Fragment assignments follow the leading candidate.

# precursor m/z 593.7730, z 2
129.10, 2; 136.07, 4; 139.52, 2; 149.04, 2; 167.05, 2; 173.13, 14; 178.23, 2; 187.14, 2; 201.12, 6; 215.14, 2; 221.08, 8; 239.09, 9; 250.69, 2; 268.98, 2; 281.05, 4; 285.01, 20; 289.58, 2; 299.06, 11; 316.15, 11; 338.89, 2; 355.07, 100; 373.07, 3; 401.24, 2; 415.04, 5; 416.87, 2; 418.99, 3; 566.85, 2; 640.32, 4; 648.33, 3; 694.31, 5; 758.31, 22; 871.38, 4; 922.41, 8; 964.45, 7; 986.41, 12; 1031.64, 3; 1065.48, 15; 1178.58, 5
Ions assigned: 136.07 [immonium Y]; 173.13 [a2]; 201.12 [b2]; 316.15 [b3]; 694.31 [y6-CH4SO]; 758.31 [y6]; 871.38 [y7]; 986.41 [y8]
Possible sequences:
#1 SIDIYTDM[+15.9949]GR, highly likely, 90%
Precursor error: -1.8 ppm
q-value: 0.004
Organism: Drosophila melanogaster
Measured neutral mass: 1185.531 Da
Order taken from the database: S1-I2, Y5-R10

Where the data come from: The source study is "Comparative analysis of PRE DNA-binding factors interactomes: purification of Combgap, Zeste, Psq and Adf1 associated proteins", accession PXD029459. Material from Drosophila melanogaster was analysed. Sample details: strain: S2 cells; material: nuclear extract; extract: immunoprecipitation eluate. The protease here was trypsin. The spectra were recorded on Orbitrap Fusion Lumos.